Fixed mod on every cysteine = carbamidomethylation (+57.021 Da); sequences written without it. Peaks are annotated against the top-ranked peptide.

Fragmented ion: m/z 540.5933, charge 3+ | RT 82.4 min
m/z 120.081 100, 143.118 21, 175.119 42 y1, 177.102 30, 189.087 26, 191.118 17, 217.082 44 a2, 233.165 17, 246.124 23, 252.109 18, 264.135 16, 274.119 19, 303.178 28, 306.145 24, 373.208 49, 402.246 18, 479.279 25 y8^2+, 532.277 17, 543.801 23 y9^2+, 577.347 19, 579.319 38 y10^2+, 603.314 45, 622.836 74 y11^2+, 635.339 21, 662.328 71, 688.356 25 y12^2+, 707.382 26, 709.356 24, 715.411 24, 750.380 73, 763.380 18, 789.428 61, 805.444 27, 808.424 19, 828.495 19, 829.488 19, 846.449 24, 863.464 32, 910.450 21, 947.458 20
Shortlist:
1. EDMSAELVRDEVAR 99%
Monoisotopic mass: 1618.7621 Da
Error: -2.5 ppm
Explained intensity: 22%
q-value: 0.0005
From protein: Phosphomethylpyrimidine synthase (thiC, P9WG79)
Protein positions: 103-116
Organism: Mycobacterium tuberculosis
Precursor neutral mass: 1618.758 Da
Order taken from the database: E1-D2, L7-A13
Apparently also in the isolation window: SEIFAELDR (2+, m/z 540.27): y4 532.28, y5 603.31, y6 750.38, y7 863.46

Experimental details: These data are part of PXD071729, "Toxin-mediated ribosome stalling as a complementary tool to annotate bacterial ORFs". Material from Mycobacterium tuberculosis H37Rv was analysed. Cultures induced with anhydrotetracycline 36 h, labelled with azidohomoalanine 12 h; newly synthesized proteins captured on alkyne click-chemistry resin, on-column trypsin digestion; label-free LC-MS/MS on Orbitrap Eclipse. Proteins were proteolysed with trypsin. Instrument used: Orbitrap Eclipse.